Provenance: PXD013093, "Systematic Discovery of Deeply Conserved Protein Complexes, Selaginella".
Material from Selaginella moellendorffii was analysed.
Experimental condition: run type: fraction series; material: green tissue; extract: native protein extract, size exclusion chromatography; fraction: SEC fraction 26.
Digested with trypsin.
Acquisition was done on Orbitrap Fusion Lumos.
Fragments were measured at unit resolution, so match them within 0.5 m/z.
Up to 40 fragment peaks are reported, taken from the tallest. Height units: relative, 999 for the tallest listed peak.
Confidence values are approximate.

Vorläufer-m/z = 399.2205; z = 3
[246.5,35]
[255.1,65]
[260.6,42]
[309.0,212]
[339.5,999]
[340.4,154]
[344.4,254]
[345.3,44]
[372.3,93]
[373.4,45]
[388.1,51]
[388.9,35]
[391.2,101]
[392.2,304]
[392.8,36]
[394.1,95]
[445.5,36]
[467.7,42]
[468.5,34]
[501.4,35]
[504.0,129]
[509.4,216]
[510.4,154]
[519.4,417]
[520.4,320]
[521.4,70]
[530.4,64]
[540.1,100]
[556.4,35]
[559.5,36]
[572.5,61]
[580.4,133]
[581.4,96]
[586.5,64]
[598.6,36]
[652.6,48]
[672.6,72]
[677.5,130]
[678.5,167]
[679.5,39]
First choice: KATAFPAFQSK [probable, 90%]
Mods: none | Calculated monoisotopic mass: 1194.6397 Da | Precursor error: -0.0 ppm | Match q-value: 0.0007 | Observed mass: 1194.640 Da
Labelled peaks: 339.5 is y6^2+, 519.4 is b5, 344.4 is b7^2+, 509.4 is y4, 309.0 is b6^2+, 580.4 is y5, 677.5 is y6, 372.3 is b4, 501.4 is b5-18